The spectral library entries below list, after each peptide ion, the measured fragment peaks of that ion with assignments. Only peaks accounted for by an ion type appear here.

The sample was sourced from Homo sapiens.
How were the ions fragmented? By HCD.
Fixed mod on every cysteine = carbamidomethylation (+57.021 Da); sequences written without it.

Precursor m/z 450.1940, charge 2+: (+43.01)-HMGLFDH
181.071|75 "b1"
253.092|31 "y2-H2O"
271.102|100 "y2"
302.153|16 "MGL internal"
312.112|12 "b2"
369.133|9 "b3"
400.162|13 "y3-H2O"
418.171|59 "y3"
441.680|62 "parent-NH3^2+"
531.254|21 "y4"
570.264|15 "y5-H2O"
588.276|100 "y5"
701.306|54 "y6-H2O"
719.314|86 "y6"
ID confidence: 99%

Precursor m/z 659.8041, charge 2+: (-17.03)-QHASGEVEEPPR
101.071|5 "imm. Q"
102.055|12 "imm. E"
110.071|13 "imm. H"
175.119|23 "y1"
221.103|46 "a2"
227.102|10 "EP internal"
249.098|100 "b2"
272.172|7 "y2"
292.140|6 "a3"
320.135|35 "b3"
352.198|12 "y3-NH3"
369.224|58 "y3"
379.173|5 "a4"
389.156|8 "b4-H2O"
407.167|9 "b4"
446.176|8 "b5-H2O"
464.187|6 "b5"
498.269|10 "y4"
565.232|5 "a6"
593.231|18 "b6"
627.309|14 "y5"
692.296|5 "b7"
726.377|20 "y6"
912.441|20 "y8"
999.474|33 "y9"
1070.510|27 "y10"
ID confidence: 99%

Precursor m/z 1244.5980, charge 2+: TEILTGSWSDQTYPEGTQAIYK
129.102|3 "y1-H2O"
147.113|6 "y1"
159.092|4 "imm. W"
203.102|7 "a2"
215.139|4 "LT internal"
231.097|40 "b2"
310.176|20 "y2"
328.223|3 "ILT internal"
344.181|34 "b3"
423.260|7 "y3"
457.265|7 "b4"
494.297|9 "y4"
513.229|3 "PEGTQ internal"
558.313|6 "b5"
584.267|8 "PEGTQA internal"
597.324|4 "b6-H2O"
622.356|6 "y5"
684.356|5 "b7-H2O"
702.366|5 "b7"
723.404|4 "y6"
780.424|15 "y7"
870.435|5 "b8-H2O"
988.510|4 "y9-H2O"
1006.519|100 "y9"
1169.583|22 "y10"
1270.632|14 "y11"
1381.666|6 "y12-NH3"
1398.691|7 "y12"
1513.718|9 "y13"
1600.747|20 "y14"
1786.829|9 "y15"
1873.860|4 "y16"
1930.880|8 "y17"
2031.932|3 "y18"
ID confidence: 99%

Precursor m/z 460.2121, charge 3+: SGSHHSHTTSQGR
110.072|100 "imm. H"
145.061|15 "b2"
175.119|23 "y1"
197.105|12 "SH-CO internal"
225.098|32 "SH internal"
232.140|14 "y2"
365.654|15 "b7^2+"
407.174|8 "b8-H2O^2+"
416.178|7 "b8^2+"
428.204|15 "y8-H2O^2+"
447.230|46 "y4"
454.206|80 "parent-H2O^3+"
496.736|27 "y9-H2O^2+"
505.745|25 "y9^2+"
548.280|69 "y5"
574.270|8 "y10^2+"
593.241|7 "b6"
649.327|53 "y6"
ID confidence: 99%

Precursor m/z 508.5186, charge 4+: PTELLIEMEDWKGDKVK
102.055|55 "imm. E"
104.053|26 "imm. M"
129.102|92 "y1-H2O"
130.086|28 "y1-NH3"
147.112|48 "y1"
159.091|23 "imm. W"
171.112|22 "a2"
199.107|23 "b2"
233.095|27 "EM-CO internal"
243.133|20 "EL internal"
246.180|15 "y2"
261.089|14 "EM internal"
310.139|27 "b3-H2O"
328.149|58 "b3"
413.239|20 "a4"
430.752|15 "y7^2+"
441.233|100 "b4"
526.324|25 "a5"
536.309|19 "b5-H2O"
546.322|25 "y5"
552.787|16 "y9^2+"
554.320|56 "b5"
618.307|38 "y10^2+"
673.821|40 "y11-H2O^2+"
682.828|45 "y11^2+"
860.499|14 "y7"
ID confidence: 99%

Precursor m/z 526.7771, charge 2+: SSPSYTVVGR
136.077|20 "imm. Y"
147.077|21 "a2"
175.072|15 "b2"
175.120|20 "y1"
232.142|15 "y2"
331.211|20 "y3"
430.280|27 "y4"
430.737|15 "y8-H2O^2+"
439.743|100 "y8^2+"
531.328|71 "y5"
694.391|69 "y6"
781.425|94 "y7"
878.478|51 "y8"
ID confidence: 99%